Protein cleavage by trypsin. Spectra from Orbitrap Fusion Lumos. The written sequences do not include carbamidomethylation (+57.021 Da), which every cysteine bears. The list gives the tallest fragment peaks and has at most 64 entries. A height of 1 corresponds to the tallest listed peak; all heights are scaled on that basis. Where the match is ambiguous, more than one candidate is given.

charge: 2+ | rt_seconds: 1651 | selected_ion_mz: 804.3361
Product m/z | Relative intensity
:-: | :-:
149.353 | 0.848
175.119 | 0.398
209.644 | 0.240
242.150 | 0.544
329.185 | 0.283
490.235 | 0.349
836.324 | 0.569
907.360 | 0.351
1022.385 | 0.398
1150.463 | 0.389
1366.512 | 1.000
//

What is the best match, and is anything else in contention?
  LQSEQDACADAEDR (99%)

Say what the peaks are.
175.119 is y(1) | 242.150 is b(2) | 329.185 is b(3) | 490.235 is y(4) | 836.324 is y(7) | 907.360 is y(8) | 1022.385 is y(9) | 1150.463 is y(10) | 1366.512 is y(12)

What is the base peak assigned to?
m/z 1366.512 corresponds to y(12), i.e. the last 12 residues (SEQDACADAEDR), charge 1+.

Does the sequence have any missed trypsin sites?
None.

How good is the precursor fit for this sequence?
From the calculated m/z, 804.3337, an error of +2.9 ppm follows.